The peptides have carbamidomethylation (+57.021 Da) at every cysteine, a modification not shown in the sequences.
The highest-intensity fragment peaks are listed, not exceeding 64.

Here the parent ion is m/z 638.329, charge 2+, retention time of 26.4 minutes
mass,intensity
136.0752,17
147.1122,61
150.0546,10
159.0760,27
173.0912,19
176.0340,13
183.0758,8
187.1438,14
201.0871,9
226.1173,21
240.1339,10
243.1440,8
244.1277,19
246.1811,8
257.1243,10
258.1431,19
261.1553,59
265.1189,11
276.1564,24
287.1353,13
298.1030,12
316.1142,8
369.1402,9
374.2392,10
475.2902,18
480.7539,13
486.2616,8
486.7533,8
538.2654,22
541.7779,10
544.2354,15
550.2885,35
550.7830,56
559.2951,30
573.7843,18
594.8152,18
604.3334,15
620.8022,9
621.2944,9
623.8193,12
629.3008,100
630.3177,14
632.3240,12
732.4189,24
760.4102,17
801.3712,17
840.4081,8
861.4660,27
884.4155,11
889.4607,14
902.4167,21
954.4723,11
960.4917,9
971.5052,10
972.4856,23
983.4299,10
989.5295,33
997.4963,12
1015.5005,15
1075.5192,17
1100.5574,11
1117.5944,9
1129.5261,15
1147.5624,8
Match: SAQQEKETINK [very high]
Modifications: none | Formula: C52H90N16O21 | Calculated mass: 1274.6466 Da | Intensity explained: 56% | Backbone bonds with an ion: 10 of 10 | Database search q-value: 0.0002 | Termini: one end was not made by the enzyme
Assigned peaks:
y1: 147.1122
b2: 159.0760
internal EK-H2O: 240.1339
y2-H2O: 243.1440
y2-NH3: 244.1277
internal QQ: 257.1243
internal EK: 258.1431
y2: 261.1553
b3: 287.1353
y3: 374.2392
y4: 475.2902
y8-H2O²⁺: 486.2616
y8-NH3²⁺: 486.7533
b5: 544.2354
y9-H2O²⁺: 550.2885
y9-NH3²⁺: 550.7830
y9²⁺: 559.2951
y10²⁺: 594.8152
y5: 604.3334
y6: 732.4189
b7: 801.3712
y7: 861.4660
b8-H2O: 884.4155
b8: 902.4167
y8-H2O: 971.5052
y8-NH3: 972.4856
y8: 989.5295
b9-H2O: 997.4963
b9: 1015.5005
y9-NH3: 1100.5574
y9: 1117.5944

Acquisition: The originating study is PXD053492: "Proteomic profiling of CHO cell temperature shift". Organism(s): Cricetulus griseus. Experimental condition: strain: CHO-K1 (monoclonal antibody producing); material: cells; medium: SFM-II; treatment: temperature shift to 31 °C. Cleaved with trypsin. How were the spectra acquired? On Orbitrap Eclipse, using HCD.